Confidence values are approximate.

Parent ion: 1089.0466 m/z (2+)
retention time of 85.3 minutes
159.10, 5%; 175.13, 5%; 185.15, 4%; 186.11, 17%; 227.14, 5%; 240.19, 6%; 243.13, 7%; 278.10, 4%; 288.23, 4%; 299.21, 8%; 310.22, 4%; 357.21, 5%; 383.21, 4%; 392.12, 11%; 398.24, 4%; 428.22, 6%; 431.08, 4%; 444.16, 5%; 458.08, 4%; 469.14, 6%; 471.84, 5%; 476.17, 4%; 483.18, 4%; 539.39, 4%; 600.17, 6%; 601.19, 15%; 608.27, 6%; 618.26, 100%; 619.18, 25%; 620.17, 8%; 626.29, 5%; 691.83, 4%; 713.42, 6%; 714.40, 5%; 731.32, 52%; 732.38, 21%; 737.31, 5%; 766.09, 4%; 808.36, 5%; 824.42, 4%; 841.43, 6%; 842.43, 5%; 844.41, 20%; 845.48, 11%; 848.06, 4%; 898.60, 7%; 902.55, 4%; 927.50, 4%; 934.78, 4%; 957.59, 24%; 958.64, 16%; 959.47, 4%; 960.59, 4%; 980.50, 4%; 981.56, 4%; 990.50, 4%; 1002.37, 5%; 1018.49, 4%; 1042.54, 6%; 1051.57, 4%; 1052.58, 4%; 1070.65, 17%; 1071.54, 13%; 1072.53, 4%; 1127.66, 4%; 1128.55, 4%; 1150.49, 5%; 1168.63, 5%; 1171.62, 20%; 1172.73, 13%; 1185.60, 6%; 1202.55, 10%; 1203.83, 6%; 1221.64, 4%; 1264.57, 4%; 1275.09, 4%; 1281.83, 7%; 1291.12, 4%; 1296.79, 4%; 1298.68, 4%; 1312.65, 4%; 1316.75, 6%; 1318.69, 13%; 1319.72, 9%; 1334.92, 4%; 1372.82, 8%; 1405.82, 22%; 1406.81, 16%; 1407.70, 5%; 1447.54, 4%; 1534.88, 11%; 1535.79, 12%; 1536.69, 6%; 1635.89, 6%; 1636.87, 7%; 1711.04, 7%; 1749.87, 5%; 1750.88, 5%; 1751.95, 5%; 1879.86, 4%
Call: ANIENTESFTLLIIPECNR, probability 99%
Modified residues: none
Molecular formula: C94H153N25O32S
Calculated monoisotopic mass: 2176.0834 Da
Mass error: -2.2 ppm
Matched intensity: 63%
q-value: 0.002
From protein: Titin (TTN, Q8WZ42)
Position in protein: 21748-21766
Observed mass: 2176.079 Da
Peak identities: 618.26: y5; 731.32: y6; 619.18: y5 isotope; 957.59: y8; 1405.82: y12; 732.38: y6 isotope; 1171.62: y10; 844.41: y7; 186.11: b2; 1070.65: y9; 1406.81: y12 isotope; 958.64: y8 isotope; 601.19: y5-NH3; 1071.54: y9 isotope; 1172.73: y10 isotope; 1318.69: y11; 1535.79: y13 isotope; 1534.88: y13; 392.12: y3; 845.48: y7 isotope; 1202.55: b11-H2O; 1319.72: y11 isotope; 299.21: b3; 1636.87: y14 isotope; 600.17: y5-H2O; 1635.89: y14; 428.22: b4; 713.42: y6-H2O; 841.43: b8-H2O; 175.13: y1; 626.29: b6-NH3; 1750.88: y15 isotope; 1749.87: y15

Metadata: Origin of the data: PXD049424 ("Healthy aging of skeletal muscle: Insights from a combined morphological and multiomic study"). Taxon: Homo sapiens. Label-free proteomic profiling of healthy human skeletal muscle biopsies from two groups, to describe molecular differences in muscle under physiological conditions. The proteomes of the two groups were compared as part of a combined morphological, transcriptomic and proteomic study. Conditions of this sample: material: skeletal muscle biopsy; clinical group: healthy (no neuromuscular disorder); extract: whole tissue protein lysate, tryptic digest. The peptides result from digestion with trypsin. Instrument: Orbitrap Fusion Lumos, HCD. The fragment scans are low resolution (about ±0.5 m/z).